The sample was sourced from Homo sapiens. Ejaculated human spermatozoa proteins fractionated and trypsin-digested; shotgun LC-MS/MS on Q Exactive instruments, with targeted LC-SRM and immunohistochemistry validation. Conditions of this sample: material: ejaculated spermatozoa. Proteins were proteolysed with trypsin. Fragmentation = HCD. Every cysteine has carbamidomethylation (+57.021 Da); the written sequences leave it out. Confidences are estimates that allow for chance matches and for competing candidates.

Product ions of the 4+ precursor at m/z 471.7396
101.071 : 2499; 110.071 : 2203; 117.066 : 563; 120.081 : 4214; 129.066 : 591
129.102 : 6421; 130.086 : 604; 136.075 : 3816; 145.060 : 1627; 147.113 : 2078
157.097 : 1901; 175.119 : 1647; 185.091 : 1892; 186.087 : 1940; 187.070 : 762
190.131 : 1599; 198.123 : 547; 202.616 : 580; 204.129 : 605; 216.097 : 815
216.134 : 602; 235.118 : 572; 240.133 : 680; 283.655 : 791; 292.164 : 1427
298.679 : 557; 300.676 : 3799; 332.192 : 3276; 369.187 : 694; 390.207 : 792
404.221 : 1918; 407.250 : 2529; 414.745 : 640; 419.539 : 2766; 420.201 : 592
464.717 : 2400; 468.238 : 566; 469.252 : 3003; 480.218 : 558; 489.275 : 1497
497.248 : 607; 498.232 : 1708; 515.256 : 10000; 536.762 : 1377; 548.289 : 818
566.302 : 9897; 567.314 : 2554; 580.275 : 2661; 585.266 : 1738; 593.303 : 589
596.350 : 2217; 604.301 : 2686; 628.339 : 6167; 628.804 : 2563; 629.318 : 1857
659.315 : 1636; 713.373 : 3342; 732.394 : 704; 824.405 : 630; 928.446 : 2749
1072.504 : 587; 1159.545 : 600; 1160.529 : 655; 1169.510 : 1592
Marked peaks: y1 +K at 147.113 | y3 +GQ at 332.192 | y4 +H at 469.252 | y5 +P at 566.302 | y5²⁺ at 283.655 | y6 +F at 713.373 | y8 +SQ at 928.446 | y10 +GS at 1072.504 | y10²⁺ at 536.762 | y11 +S at 1159.545 | y11²⁺ at 580.275 | y12²⁺ +P at 628.804 | y12³⁺ at 419.539 | b6 at 515.256 | b7 +L at 628.339 | y1-H2O at 129.102 | y1-NH3 at 130.086 | y7-NH3 at 824.405 | b5-H2O at 369.187 | b6-H2O at 497.248 | b6-NH3 at 498.232 | internal-GS-CO at 117.066 | internal-GS at 145.060 | internal-PS-CO at 157.097 | internal-PS at 185.091 | internal-GQ at 186.087 | internal-SK-H2O at 198.123 | internal-SQ at 216.097 | internal-SK at 216.134 | internal-PH at 235.118 | internal-PHGQ at 420.201 | immonium Q at 101.071 | immonium H at 110.071 | immonium F at 120.081
Likeliest peptide: GGSKGQLPSGSSQFPHGQK (near certain, 99%)
Elemental formula: C80H126N26O27; Share of listed intensity explained: 65%; Backbone bonds with an ion: 10 of 18; From protein: Semenogelin-2 (SEMG2, Q02383); Neutral mass: 1882.929 Da; Order not shown by the fragments: G1-Q6, G10-S11, S12-Q13, G17-Q18